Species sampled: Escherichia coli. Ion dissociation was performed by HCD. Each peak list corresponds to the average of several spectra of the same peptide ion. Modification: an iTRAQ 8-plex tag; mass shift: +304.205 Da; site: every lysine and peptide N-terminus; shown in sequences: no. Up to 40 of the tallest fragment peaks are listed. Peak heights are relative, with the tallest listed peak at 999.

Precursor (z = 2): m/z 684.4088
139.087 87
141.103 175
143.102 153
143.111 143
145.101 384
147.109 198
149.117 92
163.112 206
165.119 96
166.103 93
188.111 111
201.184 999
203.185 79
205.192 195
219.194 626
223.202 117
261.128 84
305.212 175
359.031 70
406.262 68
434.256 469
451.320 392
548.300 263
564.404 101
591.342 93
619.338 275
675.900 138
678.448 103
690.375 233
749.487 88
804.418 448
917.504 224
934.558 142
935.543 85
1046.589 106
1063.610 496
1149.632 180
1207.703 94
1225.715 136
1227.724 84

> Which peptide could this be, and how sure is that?
ENAANIK, probability 0.99

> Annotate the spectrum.
y1	451.32
y2	564.40
y3	678.45
y4	749.49
y6	934.56
b1	434.26
b2	548.30
b3	619.34
b4	690.38
b5	804.42
b6	917.50
a1	406.26
a3	591.34
prec-NH3++	675.90
intact tag	305.21

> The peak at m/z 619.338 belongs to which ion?
The ion at m/z 619.338 is b3, corresponding to the first 3 residues (ENA), charge 1+.

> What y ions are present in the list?
y1, y2, y3, y4 and y6.

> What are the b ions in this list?
b1, b2, b3, b4, b5 and b6.